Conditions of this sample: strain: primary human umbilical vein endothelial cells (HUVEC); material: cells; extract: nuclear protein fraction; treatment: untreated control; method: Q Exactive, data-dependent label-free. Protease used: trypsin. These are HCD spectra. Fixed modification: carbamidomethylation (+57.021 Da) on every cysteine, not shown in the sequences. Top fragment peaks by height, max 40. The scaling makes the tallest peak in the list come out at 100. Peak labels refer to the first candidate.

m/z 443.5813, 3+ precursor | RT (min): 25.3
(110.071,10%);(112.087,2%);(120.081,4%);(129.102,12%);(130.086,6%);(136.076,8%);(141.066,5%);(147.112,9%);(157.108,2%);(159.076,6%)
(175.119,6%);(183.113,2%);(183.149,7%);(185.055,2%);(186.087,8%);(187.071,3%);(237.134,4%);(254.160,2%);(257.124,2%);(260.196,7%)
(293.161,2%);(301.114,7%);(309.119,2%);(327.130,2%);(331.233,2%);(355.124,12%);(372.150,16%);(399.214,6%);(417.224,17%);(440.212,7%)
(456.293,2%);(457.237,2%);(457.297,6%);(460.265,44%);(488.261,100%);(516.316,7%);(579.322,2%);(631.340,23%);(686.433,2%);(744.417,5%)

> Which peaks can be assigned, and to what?
147.112 (y1 +K), 260.196 (y2 +I), 331.233 (y3 +A), 516.316 (y5 +AN), 631.340 (y6 +N[+0.9840]), 744.417 (y7 +I), 254.160 (b2 +RP), 417.224 (b3 +Y), 488.261 (b4 +A), 293.161 (b5(2+) +P), 129.102 (y1-H2O), 130.086 (y1-NH3), 237.134 (b2-NH3), 399.214 (b3-H2O), 460.265 (a4), 159.076 (N[+0.9840]A-CO internal), 186.087 (AN internal), 187.071 (N[+0.9840]A internal), 257.124 (ANA internal), 301.114 (N[+0.9840]AN internal), 372.150 (N[+0.9840]ANA internal), 112.087 (Imm-R-NH3), 136.076 (Imm-Y)

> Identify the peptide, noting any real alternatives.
{"RPYAPIN[+0.9840]ANAIK": 0.95, "RPYAPINAN[+0.9840]AIK": 0.05}
The fragments leave the site open.

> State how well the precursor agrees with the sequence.
Calc. m/z 443.5822, error -2.1 ppm.

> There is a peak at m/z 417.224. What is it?
The peak at m/z 417.224 is the ion b3, which here means the first 3 residues (RPY), charge 1+.

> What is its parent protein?
Metastasis-associated protein MTA2 (MTA2, O94776), residues 481 to 492.

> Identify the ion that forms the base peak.
m/z: 488.261 | Ion: b4 | Description: the first 4 residues (RPYA), charge 1+